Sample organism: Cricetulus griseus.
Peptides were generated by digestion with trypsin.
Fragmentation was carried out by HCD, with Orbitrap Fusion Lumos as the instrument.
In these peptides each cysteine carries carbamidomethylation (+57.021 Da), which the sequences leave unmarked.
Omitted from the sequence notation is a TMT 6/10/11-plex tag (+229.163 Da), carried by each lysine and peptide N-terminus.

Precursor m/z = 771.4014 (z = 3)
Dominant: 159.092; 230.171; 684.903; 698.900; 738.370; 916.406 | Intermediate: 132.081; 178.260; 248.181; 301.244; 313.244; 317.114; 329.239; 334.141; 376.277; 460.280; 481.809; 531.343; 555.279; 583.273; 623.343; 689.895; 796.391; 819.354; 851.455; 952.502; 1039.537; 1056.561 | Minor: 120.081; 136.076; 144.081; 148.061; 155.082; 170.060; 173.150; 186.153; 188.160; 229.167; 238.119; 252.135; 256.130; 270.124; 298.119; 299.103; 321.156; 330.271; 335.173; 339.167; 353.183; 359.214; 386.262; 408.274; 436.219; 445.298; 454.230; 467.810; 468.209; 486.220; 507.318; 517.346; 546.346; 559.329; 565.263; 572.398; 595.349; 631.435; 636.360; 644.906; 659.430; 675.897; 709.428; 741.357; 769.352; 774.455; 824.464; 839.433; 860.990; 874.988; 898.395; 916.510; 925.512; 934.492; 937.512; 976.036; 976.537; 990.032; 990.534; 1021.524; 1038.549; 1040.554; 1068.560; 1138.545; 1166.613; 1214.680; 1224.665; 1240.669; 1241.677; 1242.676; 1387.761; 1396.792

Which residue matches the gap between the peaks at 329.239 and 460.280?
Subtraction gives 131.041, which matches the residue mass of methionine (M) (131.040).

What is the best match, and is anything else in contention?
VMYDLTSKPPGTTEWE, firm

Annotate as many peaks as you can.
136.076 is immonium Y; 148.061 is y1; 159.092 is immonium W; 230.171 is tag ion; 238.119 is int. PGT-18; 252.135 is int. PPG; 256.130 is int. PGT; 301.244 is a1; 329.239 is b1; 334.141 is y2; 353.183 is int. PPGT; 454.230 is int. PPGTT; 460.280 is b2; 486.220 is int. PGTTE; 546.346 is int. TSK; 583.273 is int. PPGTTE; 595.349 is a3; 623.343 is b3; 659.430 is int. LTSK; 689.895 is b8-18^2; 698.900 is b8^2; 738.370 is b4; 819.354 is y7; 824.464 is b11^2; 851.455 is b5; 874.988 is b12^2; 898.395 is y8-18; 916.406 is y8; 916.510 is b13-18^2; 925.512 is b13^2; 934.492 is b6-18; 952.502 is b6; 990.032 is b14^2; 990.534 is b14^2 isotope; 1021.524 is b7-18; 1039.537 is b7; 1396.792 is b8

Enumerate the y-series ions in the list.
y1, y2, y7 and y8.

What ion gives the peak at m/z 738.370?
Ion: b4. m/z: 738.370. Corresponds to the first 4 residues (VMYD), charge 1+.